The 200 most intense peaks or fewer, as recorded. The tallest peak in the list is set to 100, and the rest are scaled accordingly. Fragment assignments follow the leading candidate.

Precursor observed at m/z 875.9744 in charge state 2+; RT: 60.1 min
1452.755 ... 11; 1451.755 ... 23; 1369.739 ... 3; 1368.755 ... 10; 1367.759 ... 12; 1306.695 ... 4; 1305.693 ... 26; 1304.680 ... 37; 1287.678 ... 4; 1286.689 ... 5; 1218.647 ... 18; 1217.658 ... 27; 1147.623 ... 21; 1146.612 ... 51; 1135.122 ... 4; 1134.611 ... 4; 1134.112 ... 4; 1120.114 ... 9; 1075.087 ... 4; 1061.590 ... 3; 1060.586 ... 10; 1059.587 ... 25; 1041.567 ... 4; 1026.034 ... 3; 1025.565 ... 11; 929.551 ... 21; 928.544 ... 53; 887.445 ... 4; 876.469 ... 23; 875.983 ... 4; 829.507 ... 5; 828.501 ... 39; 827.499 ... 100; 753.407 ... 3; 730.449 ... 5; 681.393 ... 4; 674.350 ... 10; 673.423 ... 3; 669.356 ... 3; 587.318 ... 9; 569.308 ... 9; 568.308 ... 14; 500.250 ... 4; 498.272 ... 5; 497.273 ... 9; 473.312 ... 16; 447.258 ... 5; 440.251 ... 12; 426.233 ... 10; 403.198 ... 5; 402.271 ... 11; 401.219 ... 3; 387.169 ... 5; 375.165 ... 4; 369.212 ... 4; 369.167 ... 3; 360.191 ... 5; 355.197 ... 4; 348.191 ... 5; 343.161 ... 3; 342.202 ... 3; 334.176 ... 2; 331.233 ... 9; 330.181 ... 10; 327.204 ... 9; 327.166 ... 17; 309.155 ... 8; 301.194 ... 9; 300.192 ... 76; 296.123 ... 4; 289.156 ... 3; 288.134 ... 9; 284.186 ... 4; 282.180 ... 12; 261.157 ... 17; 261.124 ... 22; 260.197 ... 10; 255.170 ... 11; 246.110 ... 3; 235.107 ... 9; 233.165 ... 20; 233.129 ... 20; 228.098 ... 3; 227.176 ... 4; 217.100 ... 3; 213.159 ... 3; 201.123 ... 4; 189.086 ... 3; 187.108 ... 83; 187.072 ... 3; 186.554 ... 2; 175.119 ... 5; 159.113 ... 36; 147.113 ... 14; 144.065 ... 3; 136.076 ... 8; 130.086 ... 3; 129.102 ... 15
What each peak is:
y1 +K 147.113
y2 +L 260.197
y3 +A 331.233
y4 +A 402.271
y5 +A 473.312
y7 +SI 673.423
y8 +G 730.449
y9 +P 827.499
y10 +T 928.544
y11 +M 1059.587
y12 +S 1146.612
y13 +A 1217.658
y14 +S 1304.680
y15 +F 1451.755
b2 +SV 187.108
b3 +I 300.192
b4 +F 447.258
y1-H2O 129.102
y1-NH3 130.086
y11-H2O 1041.567
b3-H2O 282.180
b6-H2O 587.318
b7-H2O 674.350
a2 159.113
internal-SI 201.123
internal-VI 213.159
internal-SAS-H2O 228.098
internal-FS 235.107
internal-SAS 246.110
internal-IAAA 327.204
internal-IFS-H2O 330.181
internal-TPGS 343.161
internal-IFS 348.191
internal-PGSI 355.197
internal-MTPG 387.169
internal-PGSIA 426.233
internal-PGSIAA 497.273
b3 M+1 301.194
internal-PGSIAA M+1 498.272
y9 M+1 828.501
y9 M+2 829.507
y10 M+1 929.551
y11 M+1 1060.586
y11 M+2 1061.590
y12 M+1 1147.623
y14 M+1 1305.693
y14 M+2 1306.695
y15 M+1 1452.755
First choice: SVIFSASMTPGSIAAALK
Chance of being right: 99%
PTMs: none
Elemental formula: C78H131N19O24S
Calculated mass: 1749.9335 Da
Mass error: +0.4 ppm
Bonds covered: 15 of 17
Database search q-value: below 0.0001
Source protein: Aminotransferase, class II (MXAN_3748, Q1D5Z3)
Residues: 267-284

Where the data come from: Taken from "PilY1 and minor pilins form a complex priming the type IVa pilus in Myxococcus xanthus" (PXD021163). Origin (species): Myxococcus xanthus DK 1622. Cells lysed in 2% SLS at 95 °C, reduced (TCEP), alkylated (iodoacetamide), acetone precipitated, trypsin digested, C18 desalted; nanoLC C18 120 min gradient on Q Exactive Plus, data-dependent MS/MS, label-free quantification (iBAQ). Sample conditions: strain: DK1622 derivative. Proteolysis was carried out with trypsin.